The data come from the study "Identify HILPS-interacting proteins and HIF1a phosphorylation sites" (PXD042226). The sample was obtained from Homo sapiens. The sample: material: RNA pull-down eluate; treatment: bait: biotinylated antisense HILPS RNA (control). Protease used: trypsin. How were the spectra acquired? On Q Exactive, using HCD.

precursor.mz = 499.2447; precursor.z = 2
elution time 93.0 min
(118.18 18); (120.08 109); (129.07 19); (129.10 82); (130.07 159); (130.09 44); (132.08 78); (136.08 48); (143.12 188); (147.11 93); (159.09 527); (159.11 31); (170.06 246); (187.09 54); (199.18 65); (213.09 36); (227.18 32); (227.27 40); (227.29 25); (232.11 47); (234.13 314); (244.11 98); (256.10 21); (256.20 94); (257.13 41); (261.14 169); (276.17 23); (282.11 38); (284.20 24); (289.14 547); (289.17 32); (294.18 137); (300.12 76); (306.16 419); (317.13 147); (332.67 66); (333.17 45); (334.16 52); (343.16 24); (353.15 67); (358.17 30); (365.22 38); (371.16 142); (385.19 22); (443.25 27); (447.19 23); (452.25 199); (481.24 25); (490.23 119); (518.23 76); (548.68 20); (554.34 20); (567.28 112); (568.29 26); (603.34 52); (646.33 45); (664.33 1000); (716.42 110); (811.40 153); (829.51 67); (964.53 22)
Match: WFPDSAFK - 99%
Modified residues: none | Molecular formula: C50H64N10O12 | Calculated mass: 996.4705 Da | Precursor error: +4.3 ppm | Bonds covered: 7 of 7 | Species: Homo sapiens | Neutral mass: 996.475 Da | Peptide ends: one end was not made by the enzyme | Residues whose order the peaks leave open: none
Fragment ions: 120.08 imm F; 129.10 y1-H2O; 130.09 y1-NH3; 147.11 y1; 159.09 imm W; 213.09 int(PD); 276.17 y2-H2O; 282.11 int(PDS-H2O); 294.18 y2; 300.12 int(PDS); 306.16 a2; 332.67 y6 2+; 334.16 b2; 365.22 y3; 371.16 int(PDSA); 447.19 int(FPDS); 452.25 y4; 518.23 int(PDSAF); 567.28 y5; 646.33 y6-H2O; 664.33 y6; 811.40 y7